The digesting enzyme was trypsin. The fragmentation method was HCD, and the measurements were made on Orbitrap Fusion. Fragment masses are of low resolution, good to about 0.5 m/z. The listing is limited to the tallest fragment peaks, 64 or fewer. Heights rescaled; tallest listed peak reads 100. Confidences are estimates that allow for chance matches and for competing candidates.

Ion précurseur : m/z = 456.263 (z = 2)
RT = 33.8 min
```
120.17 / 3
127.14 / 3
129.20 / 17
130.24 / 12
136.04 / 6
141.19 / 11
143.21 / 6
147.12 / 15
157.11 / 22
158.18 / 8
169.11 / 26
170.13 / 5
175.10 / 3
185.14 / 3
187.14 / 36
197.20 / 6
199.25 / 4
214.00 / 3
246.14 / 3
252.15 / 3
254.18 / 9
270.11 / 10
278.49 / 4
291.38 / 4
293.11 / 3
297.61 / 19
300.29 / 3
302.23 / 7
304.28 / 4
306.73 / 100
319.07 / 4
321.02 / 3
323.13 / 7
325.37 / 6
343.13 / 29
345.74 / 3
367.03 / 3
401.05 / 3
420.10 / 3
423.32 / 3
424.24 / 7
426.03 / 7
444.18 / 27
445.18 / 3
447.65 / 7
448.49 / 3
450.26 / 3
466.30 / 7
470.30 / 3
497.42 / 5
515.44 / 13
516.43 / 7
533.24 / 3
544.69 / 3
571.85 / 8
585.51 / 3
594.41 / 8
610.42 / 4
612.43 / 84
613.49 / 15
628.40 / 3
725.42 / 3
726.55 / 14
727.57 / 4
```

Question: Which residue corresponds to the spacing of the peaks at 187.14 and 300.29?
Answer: The observed gap, 113.15, agrees with the residue mass of leucine or isoleucine (L/I), 113.08.

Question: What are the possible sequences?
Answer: EGLPATPVK, near certain, 99%

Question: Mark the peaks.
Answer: {"y6++": 306.73, "y6+": 612.43, "b2+": 187.14, "y3+": 343.13, "y4+": 444.18, "b2-H2O+": 169.11, "y1-H2O+": 129.20, "y1+": 147.12, "y6+ M+1": 613.49, "y5+": 515.44, "y6-H2O+": 594.41, "y5-H2O+": 497.42, "y4+ M+1": 445.18, "b3+": 300.29, "b5-H2O+": 450.26, "y2+": 246.14, "y7+": 725.42}

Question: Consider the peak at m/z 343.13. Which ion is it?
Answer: The annotation at m/z 343.13 is y3+, which stands for the last 3 residues (PVK), charge 1+.

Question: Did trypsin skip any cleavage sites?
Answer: Missed sites: 0.

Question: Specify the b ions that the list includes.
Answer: b2 and b3.

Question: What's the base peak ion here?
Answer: The ion y6++ accounts for m/z 306.73: the last 6 residues (PATPVK), charge 2+.